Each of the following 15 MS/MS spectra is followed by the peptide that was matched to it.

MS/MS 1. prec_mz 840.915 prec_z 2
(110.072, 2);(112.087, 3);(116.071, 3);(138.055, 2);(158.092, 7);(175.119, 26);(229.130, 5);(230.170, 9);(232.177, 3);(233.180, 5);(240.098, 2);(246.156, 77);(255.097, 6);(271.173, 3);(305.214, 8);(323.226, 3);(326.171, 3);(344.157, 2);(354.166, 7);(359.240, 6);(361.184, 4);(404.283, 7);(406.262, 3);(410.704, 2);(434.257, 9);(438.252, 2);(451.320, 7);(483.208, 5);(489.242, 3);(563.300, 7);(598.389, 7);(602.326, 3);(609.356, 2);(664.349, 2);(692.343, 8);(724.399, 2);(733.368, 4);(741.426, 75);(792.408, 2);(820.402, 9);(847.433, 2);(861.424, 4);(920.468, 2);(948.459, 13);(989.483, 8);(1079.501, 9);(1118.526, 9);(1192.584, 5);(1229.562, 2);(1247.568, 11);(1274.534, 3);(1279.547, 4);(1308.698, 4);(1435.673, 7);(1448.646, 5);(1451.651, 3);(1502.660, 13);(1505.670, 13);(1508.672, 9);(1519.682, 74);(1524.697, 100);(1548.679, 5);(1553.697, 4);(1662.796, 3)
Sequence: [TMTpro]-EEEQQMLQDAR [0.99]
Residues whose order the peaks leave open: none
Interpreted peaks: Imm-R-NH3 at 112.087 | y1-NH3 at 158.092 | y1 at 175.119 | y2-NH3 at 229.130 | y2 at 246.156 | intact tag at 305.214 | y3-NH3 at 344.157 | y3 at 361.184 | a1 at 406.262 | b1 at 434.257 | y4 at 489.242 | b2 at 563.300 | y5 at 602.326 | a3 at 664.349 | b3 at 692.343 | y6 at 733.368 | a4 at 792.408 | b4 at 820.402 | y7 at 861.424 | a5 at 920.468 | b5 at 948.459 | y8 at 989.483 | b6 at 1079.501 | y9 at 1118.526 | b7 at 1192.584 | y10-H2O at 1229.562 | y10 at 1247.568 | b9 at 1435.673

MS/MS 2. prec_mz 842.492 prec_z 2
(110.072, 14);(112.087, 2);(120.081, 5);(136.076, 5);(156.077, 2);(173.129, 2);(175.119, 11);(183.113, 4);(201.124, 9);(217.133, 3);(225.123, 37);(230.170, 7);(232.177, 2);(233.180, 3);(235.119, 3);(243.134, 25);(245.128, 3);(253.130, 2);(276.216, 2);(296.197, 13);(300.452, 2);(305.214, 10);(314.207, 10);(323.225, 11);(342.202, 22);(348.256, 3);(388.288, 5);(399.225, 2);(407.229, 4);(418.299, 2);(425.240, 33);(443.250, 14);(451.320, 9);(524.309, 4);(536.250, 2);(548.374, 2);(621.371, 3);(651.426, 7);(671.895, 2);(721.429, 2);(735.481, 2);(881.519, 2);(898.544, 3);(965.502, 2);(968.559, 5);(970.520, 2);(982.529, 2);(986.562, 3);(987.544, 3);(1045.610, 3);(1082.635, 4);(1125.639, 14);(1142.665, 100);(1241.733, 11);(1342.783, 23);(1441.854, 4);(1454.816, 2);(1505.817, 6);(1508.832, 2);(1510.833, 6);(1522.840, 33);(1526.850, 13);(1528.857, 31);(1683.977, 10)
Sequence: [Acetyl]-SLVTVPFYQK[TMTpro]R [0.99]
Residues whose order the peaks leave open: S1-L2, Q9-K10
Interpreted peaks: Imm-R-NH3 at 112.087 | Imm-F at 120.081 | Imm-Y at 136.076 | internal-VT-CO at 173.129 | y1 at 175.119 | internal-VT-H2O at 183.113 | internal-VT at 201.124 | internal-PF-CO at 217.133 | b2-H2O at 225.123 | b2 at 243.134 | internal-PF at 245.128 | intact tag at 305.214 | a3 at 314.207 | b3 at 342.202 | b4-H2O at 425.240 | b4 at 443.250 | b5-H2O at 524.309 | internal-PFYQ at 536.250 | y7(2+) at 621.371 | y8(2+) at 671.895 | y9(2+) at 721.429 | y3 at 735.481 | y4-NH3 at 881.519 | y4 at 898.544 | internal-PFYQK[TMTpro] at 968.559 | y5 at 1045.610 | y6-NH3 at 1125.639 | y6 at 1142.665 | y7 at 1241.733 | y8 at 1342.783 | y9 at 1441.854 | precursor at 1683.977

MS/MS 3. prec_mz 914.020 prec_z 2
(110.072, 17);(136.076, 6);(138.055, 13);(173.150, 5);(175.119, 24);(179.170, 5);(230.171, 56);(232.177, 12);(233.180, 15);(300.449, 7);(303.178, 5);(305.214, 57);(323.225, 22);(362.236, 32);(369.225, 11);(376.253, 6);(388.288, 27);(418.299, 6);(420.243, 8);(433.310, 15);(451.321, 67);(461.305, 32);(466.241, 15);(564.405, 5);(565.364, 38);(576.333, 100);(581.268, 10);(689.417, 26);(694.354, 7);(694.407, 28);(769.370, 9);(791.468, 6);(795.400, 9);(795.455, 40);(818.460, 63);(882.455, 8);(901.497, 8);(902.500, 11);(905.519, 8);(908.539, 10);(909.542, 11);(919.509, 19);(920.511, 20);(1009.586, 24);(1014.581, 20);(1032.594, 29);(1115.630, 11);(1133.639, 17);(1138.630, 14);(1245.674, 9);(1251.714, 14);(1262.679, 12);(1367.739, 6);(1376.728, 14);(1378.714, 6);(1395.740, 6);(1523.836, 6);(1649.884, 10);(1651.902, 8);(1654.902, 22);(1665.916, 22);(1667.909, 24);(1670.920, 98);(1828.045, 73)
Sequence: [TMTpro]-GVDLETLTENK[TMTpro] [0.99]
Residues whose order the peaks leave open: none
Interpreted peaks: intact tag at 305.214 | b1 at 362.236 | a2 at 433.310 | y1 at 451.321 | b2 at 461.305 | y2 at 565.364 | b3 at 576.333 | b4 at 689.417 | y3 at 694.407 | y4 at 795.455 | b5 at 818.460 | b6-H2O at 901.497 | y5 at 908.539 | y5+i at 909.542 | b6 at 919.509 | b6+i at 920.511 | y6 at 1009.586 | b7-H2O at 1014.581 | b7 at 1032.594 | b8-H2O at 1115.630 | b8 at 1133.639 | y7 at 1138.630 | y8 at 1251.714 | b9 at 1262.679 | b10 at 1376.728

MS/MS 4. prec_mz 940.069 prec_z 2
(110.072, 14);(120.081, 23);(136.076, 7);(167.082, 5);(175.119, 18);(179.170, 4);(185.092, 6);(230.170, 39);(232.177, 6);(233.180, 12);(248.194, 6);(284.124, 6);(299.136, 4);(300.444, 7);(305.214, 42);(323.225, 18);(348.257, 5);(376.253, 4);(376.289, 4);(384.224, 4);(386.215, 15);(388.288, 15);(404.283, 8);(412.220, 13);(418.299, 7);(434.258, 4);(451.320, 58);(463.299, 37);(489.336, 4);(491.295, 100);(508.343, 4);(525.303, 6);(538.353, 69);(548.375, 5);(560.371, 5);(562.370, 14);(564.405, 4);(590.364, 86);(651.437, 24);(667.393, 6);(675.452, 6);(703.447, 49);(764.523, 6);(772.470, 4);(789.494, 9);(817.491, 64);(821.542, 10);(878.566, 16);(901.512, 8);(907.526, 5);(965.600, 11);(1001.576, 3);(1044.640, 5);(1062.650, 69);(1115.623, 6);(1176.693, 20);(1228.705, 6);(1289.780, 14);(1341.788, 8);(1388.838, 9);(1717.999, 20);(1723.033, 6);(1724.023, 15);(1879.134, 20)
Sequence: [TMTpro]-WVINPSGGLISK[TMTpro] [0.99]
Residues whose order the peaks leave open: none
Interpreted peaks: internal-PS-H2O at 167.082 | internal-PS at 185.092 | internal-NPS at 299.136 | intact tag at 305.214 | internal-INPS at 412.220 | y1 at 451.320 | a1 at 463.299 | b1 at 491.295 | internal-PSGGLI at 525.303 | y2 at 538.353 | a2 at 562.370 | b2 at 590.364 | y3 at 651.437 | a3 at 675.452 | b3 at 703.447 | y4 at 764.523 | a4 at 789.494 | b4 at 817.491 | y5 at 821.542 | y6 at 878.566 | y7 at 965.600 | b6 at 1001.576 | y8-H2O at 1044.640 | y8 at 1062.650 | b8 at 1115.623 | y9 at 1176.693 | b9 at 1228.705 | y10 at 1289.780 | b10 at 1341.788 | y11 at 1388.838 | precursor at 1879.134

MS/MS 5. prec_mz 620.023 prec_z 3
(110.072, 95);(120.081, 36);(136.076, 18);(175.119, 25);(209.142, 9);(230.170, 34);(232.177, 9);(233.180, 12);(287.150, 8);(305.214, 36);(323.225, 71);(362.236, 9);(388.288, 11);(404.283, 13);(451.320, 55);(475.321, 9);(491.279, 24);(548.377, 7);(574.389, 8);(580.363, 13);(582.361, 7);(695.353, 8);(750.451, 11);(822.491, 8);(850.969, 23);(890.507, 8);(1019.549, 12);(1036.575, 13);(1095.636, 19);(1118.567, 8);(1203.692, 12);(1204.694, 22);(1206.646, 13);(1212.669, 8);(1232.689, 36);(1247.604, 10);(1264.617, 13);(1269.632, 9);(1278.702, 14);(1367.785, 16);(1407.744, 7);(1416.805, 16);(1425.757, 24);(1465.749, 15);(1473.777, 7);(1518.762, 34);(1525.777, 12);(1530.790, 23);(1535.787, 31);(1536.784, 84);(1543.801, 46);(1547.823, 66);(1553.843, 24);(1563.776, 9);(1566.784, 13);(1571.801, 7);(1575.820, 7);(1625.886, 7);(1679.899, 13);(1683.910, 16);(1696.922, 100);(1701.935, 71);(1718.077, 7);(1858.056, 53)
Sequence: [TMTpro]-GEFRLEIEEK[TMTpro] [0.99]
Residues whose order the peaks leave open: F3-E6, I7-E8
Interpreted peaks: Imm-F at 120.081 | intact tag at 305.214 | b1 at 362.236 | y1 at 451.320 | b2 at 491.279 | y2 at 580.363 | y4 at 822.491 | b5-NH3 at 890.507 | b6-NH3 at 1019.549 | b6 at 1036.575 | y7-NH3 at 1203.692 | b8 at 1278.702 | y8 at 1367.785 | b9 at 1407.744 | precursor at 1858.056

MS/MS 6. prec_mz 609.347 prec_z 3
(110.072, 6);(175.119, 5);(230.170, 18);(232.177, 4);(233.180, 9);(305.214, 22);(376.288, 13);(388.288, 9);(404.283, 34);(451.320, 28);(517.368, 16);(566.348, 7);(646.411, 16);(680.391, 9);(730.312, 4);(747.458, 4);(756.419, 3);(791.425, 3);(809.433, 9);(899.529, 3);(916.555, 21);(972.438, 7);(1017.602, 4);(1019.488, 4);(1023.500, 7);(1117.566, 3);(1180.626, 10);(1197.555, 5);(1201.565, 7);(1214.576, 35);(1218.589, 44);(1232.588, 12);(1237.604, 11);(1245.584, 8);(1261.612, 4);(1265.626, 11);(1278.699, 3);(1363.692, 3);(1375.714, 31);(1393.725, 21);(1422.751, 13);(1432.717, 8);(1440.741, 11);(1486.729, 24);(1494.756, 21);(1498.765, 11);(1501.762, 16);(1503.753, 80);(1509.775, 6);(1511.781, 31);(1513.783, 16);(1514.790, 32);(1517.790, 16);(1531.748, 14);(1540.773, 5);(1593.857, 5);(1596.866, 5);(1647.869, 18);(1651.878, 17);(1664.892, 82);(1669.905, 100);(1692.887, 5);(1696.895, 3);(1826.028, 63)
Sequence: [TMTpro]-VIETNRENDK[TMTpro] [0.99]
Residues whose order the peaks leave open: N5-R6
Interpreted peaks: intact tag at 305.214 | a1 at 376.288 | b1 at 404.283 | y1 at 451.320 | b2 at 517.368 | y2 at 566.348 | b3 at 646.411 | y3 at 680.391 | b4 at 747.458 | y4-H2O at 791.425 | y4 at 809.433 | b6 at 1017.602 | y7 at 1180.626 | b9 at 1375.714 | y9 at 1422.751 | precursor at 1826.028

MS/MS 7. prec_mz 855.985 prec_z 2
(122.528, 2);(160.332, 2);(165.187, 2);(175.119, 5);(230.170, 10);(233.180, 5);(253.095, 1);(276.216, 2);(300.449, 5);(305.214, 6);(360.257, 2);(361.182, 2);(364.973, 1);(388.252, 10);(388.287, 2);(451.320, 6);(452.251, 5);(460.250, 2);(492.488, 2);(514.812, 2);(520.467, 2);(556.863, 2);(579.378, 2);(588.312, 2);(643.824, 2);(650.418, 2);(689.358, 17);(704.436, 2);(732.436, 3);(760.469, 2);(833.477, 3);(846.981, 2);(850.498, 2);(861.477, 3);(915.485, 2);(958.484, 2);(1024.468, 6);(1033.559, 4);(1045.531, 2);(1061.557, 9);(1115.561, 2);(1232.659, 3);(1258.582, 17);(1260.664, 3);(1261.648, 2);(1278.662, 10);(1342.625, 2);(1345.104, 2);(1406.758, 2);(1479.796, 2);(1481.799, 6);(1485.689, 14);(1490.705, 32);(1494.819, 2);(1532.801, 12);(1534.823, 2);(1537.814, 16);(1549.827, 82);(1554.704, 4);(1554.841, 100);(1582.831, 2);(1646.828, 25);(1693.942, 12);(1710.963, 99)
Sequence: [TMTpro]-ARAEEAEAQK[TMTpro] [0.90]
Residues whose order the peaks leave open: A1-E4, A6-E7
Interpreted peaks: intact tag at 305.214 | y1 at 451.320 | y2 at 579.378 | y3 at 650.418 | a4 at 704.436 | b4 at 732.436 | y5-NH3 at 833.477 | precursor-H2O(2+) at 846.981 | y5 at 850.498 | b5 at 861.477 | b6-NH3 at 915.485 | a7 at 1033.559 | b7 at 1061.557 | b8-NH3 at 1115.561 | a9 at 1232.659 | b9 at 1260.664 | precursor at 1710.963

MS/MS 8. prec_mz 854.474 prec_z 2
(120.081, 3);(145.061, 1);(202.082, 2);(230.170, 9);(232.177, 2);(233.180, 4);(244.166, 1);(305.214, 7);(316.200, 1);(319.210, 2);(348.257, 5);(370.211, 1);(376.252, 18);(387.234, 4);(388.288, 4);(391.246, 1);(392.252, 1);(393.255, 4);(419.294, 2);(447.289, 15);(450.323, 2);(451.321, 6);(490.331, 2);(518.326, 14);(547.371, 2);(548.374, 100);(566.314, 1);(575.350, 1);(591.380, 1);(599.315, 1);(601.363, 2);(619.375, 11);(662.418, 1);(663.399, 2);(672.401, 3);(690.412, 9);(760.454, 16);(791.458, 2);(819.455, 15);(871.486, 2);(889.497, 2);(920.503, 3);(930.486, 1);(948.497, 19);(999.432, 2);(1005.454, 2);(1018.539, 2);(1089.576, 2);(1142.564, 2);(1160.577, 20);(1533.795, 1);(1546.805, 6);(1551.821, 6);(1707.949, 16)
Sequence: [TMTpro]-AAATAEEPDPK[TMTpro] [0.99]
Residues whose order the peaks leave open: none
Interpreted peaks: intact tag at 305.214 | a1 at 348.257 | b1 at 376.252 | a2 at 419.294 | b2 at 447.289 | y1 at 451.321 | a3 at 490.331 | b3 at 518.326 | y2 at 548.374 | a4 at 591.380 | b4-H2O at 601.363 | b4 at 619.375 | a5 at 662.418 | y3 at 663.399 | b5-H2O at 672.401 | b5 at 690.412 | y4 at 760.454 | a6 at 791.458 | b6 at 819.455 | y5-H2O at 871.486 | y5 at 889.497 | a7 at 920.503 | b7-H2O at 930.486 | b7 at 948.497 | y6 at 1018.539 | y7 at 1089.576 | b9-H2O at 1142.564 | b9 at 1160.577 | precursor at 1707.949

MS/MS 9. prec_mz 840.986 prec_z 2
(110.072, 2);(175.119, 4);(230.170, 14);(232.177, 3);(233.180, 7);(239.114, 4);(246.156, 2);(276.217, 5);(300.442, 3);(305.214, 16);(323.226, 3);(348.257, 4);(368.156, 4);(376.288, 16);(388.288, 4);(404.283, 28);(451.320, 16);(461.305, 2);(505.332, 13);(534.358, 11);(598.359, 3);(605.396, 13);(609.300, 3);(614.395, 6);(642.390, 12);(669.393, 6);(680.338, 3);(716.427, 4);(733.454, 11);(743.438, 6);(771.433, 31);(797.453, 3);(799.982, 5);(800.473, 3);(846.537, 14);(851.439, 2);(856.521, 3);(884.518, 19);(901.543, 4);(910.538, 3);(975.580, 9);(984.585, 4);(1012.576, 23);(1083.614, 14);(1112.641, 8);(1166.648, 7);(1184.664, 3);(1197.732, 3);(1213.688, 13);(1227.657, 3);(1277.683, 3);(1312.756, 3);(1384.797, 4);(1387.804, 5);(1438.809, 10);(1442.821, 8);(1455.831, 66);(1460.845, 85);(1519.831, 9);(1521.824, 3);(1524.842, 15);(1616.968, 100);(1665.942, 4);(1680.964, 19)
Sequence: [TMTpro]-VTHELQAM[Oxidation]K[TMTpro] [0.99]
Residues whose order the peaks leave open: none
Interpreted peaks: Imm-H at 110.072 | intact tag at 305.214 | internal-THE at 368.156 | a1 at 376.288 | b1 at 404.283 | y1 at 451.320 | b2 at 505.332 | y2-CH4SO at 534.358 | y2 at 598.359 | y3-CH4SO at 605.396 | a3 at 614.395 | b3 at 642.390 | y3 at 669.393 | y4-CH4SO at 733.454 | a4 at 743.438 | b4 at 771.433 | y4 at 797.453 | y5-CH4SO at 846.537 | a5 at 856.521 | b5 at 884.518 | y5 at 910.538 | y6-CH4SO at 975.580 | a6 at 984.585 | b6 at 1012.576 | b7 at 1083.614 | y7-CH4SO at 1112.641 | b8-CH4SO at 1166.648 | y8-CH4SO at 1213.688 | y8 at 1277.683 | precursor at 1680.964

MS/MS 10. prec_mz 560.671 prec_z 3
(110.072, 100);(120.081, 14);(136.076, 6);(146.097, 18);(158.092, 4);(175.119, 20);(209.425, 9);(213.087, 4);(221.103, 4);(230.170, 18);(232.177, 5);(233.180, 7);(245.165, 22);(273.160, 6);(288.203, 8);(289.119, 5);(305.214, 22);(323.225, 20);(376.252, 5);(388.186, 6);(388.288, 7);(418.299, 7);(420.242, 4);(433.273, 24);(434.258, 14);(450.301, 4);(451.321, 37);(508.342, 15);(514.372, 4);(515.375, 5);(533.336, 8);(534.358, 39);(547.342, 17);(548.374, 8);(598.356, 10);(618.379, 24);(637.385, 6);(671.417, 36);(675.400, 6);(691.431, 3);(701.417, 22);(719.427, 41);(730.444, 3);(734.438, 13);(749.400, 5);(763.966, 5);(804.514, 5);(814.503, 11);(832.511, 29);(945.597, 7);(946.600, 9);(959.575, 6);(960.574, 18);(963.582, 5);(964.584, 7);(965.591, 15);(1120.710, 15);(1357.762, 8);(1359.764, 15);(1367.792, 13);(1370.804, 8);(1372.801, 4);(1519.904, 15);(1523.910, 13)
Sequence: [TMTpro]-ELATLLHM[Oxidation]K[TMTpro] [0.99]
Residues whose order the peaks leave open: none
Interpreted peaks: Imm-H at 110.072 | intact tag at 305.214 | b1 at 434.258 | y1 at 451.321 | y2-CH4SO at 534.358 | b2 at 547.342 | y2 at 598.356 | b3 at 618.379 | y3-CH4SO at 671.417 | a4 at 691.431 | b4-H2O at 701.417 | b4 at 719.427 | a5 at 804.514 | b5-H2O at 814.503 | b5 at 832.511 | b6 at 945.597

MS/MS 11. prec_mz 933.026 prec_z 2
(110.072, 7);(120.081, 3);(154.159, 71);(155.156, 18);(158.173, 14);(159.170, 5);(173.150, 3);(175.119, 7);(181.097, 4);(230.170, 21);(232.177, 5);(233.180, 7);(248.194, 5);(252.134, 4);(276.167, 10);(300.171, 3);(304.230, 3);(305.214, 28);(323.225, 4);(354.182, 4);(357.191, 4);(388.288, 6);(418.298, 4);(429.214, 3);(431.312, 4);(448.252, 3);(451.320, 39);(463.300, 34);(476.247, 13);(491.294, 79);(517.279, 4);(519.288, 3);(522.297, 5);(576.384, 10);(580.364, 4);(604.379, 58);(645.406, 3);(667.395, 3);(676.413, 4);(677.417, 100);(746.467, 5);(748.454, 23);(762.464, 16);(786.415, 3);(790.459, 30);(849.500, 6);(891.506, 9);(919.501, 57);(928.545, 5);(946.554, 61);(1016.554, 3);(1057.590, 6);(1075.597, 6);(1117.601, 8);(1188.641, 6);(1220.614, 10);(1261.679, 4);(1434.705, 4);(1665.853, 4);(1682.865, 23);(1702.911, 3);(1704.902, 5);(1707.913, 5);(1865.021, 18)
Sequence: [TMTpro]-WLWEPTAPEK[TMTpro] [0.99]
Residues whose order the peaks leave open: none
Interpreted peaks: internal-LW at 300.171 | intact tag at 305.214 | internal-LWE at 429.214 | y1 at 451.320 | a1 at 463.300 | b1 at 491.294 | a2 at 576.384 | y2 at 580.364 | b2 at 604.379 | y3 at 677.417 | y4 at 748.454 | a3 at 762.464 | b3 at 790.459 | y5 at 849.500 | a4 at 891.506 | b4 at 919.501 | y6-H2O at 928.545 | y6 at 946.554 | b5 at 1016.554 | y7-H2O at 1057.590 | y7 at 1075.597 | b6 at 1117.601 | b7 at 1188.641 | y8 at 1261.679

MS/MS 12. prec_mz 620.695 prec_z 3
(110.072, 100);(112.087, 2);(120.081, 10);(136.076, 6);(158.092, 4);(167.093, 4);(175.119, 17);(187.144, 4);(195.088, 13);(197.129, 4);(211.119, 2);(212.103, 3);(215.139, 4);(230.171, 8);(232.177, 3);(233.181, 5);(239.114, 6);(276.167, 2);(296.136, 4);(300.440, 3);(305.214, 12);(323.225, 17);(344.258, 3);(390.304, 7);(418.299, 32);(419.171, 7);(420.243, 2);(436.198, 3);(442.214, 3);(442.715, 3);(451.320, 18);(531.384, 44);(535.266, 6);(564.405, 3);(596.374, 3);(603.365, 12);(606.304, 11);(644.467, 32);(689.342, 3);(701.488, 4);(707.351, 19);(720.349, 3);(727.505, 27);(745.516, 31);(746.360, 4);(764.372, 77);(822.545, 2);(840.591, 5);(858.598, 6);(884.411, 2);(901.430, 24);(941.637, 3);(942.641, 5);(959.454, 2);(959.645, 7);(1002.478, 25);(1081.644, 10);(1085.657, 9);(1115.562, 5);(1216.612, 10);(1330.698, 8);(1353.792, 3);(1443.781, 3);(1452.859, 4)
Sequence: [TMTpro]-LILTLTHGTAVC[Carbamidomethyl]TR [0.99]
Residues whose order the peaks leave open: none
Interpreted peaks: Imm-H at 110.072 | Imm-R-NH3 at 112.087 | y1-NH3 at 158.092 | internal-HG-CO at 167.093 | y1 at 175.119 | internal-LT-CO at 187.144 | internal-HG at 195.088 | internal-LT-H2O at 197.129 | internal-TH-CO at 211.119 | internal-LT at 215.139 | internal-TH at 239.114 | y2 at 276.167 | internal-THG at 296.136 | intact tag at 305.214 | a1 at 390.304 | b1 at 418.299 | y3-NH3 at 419.171 | y3 at 436.198 | y8-H2O(2+) at 442.214 | y8-H2O(2+)+i at 442.715 | b2 at 531.384 | y4 at 535.266 | y5 at 606.304 | b3 at 644.467 | y6-H2O at 689.342 | y6 at 707.351 | b4-H2O at 727.505 | b4 at 745.516 | y7-H2O at 746.360 | y7 at 764.372 | b5-H2O at 840.591 | b5 at 858.598 | y8-NH3 at 884.411 | y8 at 901.430 | b6-H2O at 941.637 | b6 at 959.645 | y9 at 1002.478 | y10 at 1115.562 | y11 at 1216.612

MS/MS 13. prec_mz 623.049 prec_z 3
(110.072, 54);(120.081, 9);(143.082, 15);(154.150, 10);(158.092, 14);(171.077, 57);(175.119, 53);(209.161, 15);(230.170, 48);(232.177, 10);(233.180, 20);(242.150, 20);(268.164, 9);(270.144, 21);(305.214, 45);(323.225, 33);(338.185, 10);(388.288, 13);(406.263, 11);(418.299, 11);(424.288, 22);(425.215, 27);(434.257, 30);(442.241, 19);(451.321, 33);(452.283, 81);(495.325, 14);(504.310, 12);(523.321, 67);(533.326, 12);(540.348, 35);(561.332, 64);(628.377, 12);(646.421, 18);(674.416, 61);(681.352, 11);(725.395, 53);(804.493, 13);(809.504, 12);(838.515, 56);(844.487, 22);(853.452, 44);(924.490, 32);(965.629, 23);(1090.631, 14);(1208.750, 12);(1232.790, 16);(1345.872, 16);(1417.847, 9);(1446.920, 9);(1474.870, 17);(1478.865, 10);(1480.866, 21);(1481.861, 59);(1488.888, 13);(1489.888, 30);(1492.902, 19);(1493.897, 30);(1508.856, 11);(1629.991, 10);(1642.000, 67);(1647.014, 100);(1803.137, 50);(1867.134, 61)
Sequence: [TMTpro]-EVK[TMTpro]PLGLTVM[Oxidation]R [0.99]
Residues whose order the peaks leave open: P4-G6, V9-M10
Interpreted peaks: y1-NH3 at 158.092 | y1 at 175.119 | intact tag at 305.214 | a1 at 406.263 | b1 at 434.257 | b2 at 533.326 | y6-CH4SO at 628.377 | y8-CH4SO at 838.515 | b3 at 965.629 | b6 at 1232.790 | b7 at 1345.872 | b8 at 1446.920 | precursor at 1867.134

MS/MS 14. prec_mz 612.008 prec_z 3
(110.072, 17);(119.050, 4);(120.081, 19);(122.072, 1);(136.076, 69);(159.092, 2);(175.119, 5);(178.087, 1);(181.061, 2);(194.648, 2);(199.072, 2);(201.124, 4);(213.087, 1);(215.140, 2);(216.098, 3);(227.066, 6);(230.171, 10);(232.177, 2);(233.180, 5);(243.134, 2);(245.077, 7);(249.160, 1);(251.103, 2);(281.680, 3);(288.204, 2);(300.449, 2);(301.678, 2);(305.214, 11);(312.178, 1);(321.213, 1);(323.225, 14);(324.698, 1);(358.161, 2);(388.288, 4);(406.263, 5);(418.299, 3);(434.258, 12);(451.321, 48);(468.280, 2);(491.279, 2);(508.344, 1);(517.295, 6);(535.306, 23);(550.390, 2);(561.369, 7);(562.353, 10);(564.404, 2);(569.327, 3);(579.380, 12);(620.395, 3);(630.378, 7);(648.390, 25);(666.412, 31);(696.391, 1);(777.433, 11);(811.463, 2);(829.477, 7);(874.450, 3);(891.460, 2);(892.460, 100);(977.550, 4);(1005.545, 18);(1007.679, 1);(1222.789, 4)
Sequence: [TMTpro]-ETLEDLYSQK[TMTpro] [0.99]
Residues whose order the peaks leave open: none
Interpreted peaks: Imm-Y at 136.076 | internal-TL at 215.140 | internal-SQ at 216.098 | internal-ED-H2O at 227.066 | internal-LE at 243.134 | internal-ED at 245.077 | internal-YS at 251.103 | y2-NH3(2+) at 281.680 | intact tag at 305.214 | internal-LED at 358.161 | a1 at 406.263 | b1 at 434.258 | y1 at 451.321 | b2-H2O at 517.295 | b2 at 535.306 | y2-H2O at 561.369 | y2-NH3 at 562.353 | y2 at 579.380 | a3 at 620.395 | b3-H2O at 630.378 | b3 at 648.390 | y3 at 666.412 | b4 at 777.433 | y4-H2O at 811.463 | y4 at 829.477 | b5-H2O at 874.450 | b5 at 892.460 | a6 at 977.550 | b6 at 1005.545

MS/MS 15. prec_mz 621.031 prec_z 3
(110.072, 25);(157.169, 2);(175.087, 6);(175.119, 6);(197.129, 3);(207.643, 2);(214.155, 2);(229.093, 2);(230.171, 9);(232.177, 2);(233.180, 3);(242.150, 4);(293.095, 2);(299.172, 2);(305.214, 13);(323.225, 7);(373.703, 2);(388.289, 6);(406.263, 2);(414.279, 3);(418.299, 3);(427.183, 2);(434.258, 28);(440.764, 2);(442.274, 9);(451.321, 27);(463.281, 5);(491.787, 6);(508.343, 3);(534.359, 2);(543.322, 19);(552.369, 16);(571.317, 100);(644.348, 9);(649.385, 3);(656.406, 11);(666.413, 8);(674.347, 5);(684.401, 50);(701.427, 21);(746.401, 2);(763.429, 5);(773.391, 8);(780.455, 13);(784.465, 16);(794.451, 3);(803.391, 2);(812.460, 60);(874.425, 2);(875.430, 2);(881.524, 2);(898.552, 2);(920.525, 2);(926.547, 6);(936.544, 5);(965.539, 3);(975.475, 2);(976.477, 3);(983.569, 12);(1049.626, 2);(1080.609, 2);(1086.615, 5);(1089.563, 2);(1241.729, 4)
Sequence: [TMTpro]-EHLQLGVNNTK[TMTpro] [0.99]
Residues whose order the peaks leave open: none
Interpreted peaks: Imm-H at 110.072 | internal-LQ-CO at 214.155 | internal-NN at 229.093 | internal-LQ at 242.150 | internal-QLG at 299.172 | intact tag at 305.214 | a1 at 406.263 | b1 at 434.258 | y1 at 451.321 | b6(2+) at 491.787 | y2-H2O at 534.359 | a2 at 543.322 | y2 at 552.369 | b2 at 571.317 | y3-NH3 at 649.385 | a3 at 656.406 | y3 at 666.413 | b3 at 684.401 | y4-NH3 at 763.429 | y4 at 780.455 | a4 at 784.465 | b4-H2O at 794.451 | b4 at 812.460 | y6 at 936.544 | b6-NH3 at 965.539 | y7 at 1049.626

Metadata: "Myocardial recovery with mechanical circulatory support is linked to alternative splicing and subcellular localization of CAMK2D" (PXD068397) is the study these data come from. The sample under study is from Homo sapiens. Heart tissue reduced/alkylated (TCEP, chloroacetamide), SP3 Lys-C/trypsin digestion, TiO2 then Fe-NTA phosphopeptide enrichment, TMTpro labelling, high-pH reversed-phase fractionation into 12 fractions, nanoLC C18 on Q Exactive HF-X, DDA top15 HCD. Protease: trypsin. Spectra from Q Exactive HF-X. Fragment m/z values are singly charged equivalents where a charge could be assigned, and as recorded otherwise.